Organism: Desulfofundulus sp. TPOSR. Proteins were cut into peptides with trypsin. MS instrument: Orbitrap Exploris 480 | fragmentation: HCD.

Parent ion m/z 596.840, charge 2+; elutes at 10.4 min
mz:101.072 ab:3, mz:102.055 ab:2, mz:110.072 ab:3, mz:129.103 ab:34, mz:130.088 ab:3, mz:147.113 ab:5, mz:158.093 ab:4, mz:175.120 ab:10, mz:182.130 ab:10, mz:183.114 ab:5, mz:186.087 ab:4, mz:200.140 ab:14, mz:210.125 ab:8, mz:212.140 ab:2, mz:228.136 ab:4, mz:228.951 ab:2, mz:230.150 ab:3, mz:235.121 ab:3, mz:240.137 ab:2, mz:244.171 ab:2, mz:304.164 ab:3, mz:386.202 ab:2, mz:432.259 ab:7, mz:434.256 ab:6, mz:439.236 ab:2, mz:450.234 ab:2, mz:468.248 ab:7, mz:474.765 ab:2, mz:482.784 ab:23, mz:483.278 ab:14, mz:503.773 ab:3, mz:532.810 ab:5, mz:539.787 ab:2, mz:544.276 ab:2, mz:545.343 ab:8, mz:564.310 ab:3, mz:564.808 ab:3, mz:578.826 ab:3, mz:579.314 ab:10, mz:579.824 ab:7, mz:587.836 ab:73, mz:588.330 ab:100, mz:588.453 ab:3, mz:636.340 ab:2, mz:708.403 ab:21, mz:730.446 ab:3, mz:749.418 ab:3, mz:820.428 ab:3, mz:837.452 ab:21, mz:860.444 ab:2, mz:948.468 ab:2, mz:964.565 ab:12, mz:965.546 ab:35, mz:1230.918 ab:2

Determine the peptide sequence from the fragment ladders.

The precursor m/z of 596.840 at charge 2+ translates to a neutral mass of 1191.665 Da.

y series, C-terminal end first, starting from the mass of water plus a proton (19.018):
y1 175.120: +156.102 = R
y2 304.164: +129.044 = E
y3 432.259: +128.095 = K
y4 545.343: +113.084 = L/I
y5 708.403: +163.060 = Y
y6 837.452: +129.049 = E
y7 965.546: +128.094 = K
What is left from the last y ion to MH+: 227.13 = a mass that would fit A + R, or L/I + N, or Q + V

Putting the steps together: (227.13 Da)KEYLKER. This is not a full sequence. Mass does not tell L from I, so L stands for either.

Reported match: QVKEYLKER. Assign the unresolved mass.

The gap of 227.13 is QV, calculated 227.127.
The peptide's calculated mass is 1191.661 Da.

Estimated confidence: very high, 99%
Peaks accounted for: y1 = 175.120; y2 = 304.164; y3 = 432.259; y4 = 545.343; y5 = 708.403; y6 = 837.452; y7 = 965.546; y7(2+) = 483.278; y8(2+) = 532.810; b2 = 228.136; y1-NH3 = 158.093; y6-NH3 = 820.428; y7-NH3(2+) = 474.765; b2-H2O = 210.125; b4-NH3 = 468.248; a1 = 101.072; a2 = 200.140; precursor-H2O(2+) = 587.836; precursor-NH3(2+) = 588.330; imm. E = 102.055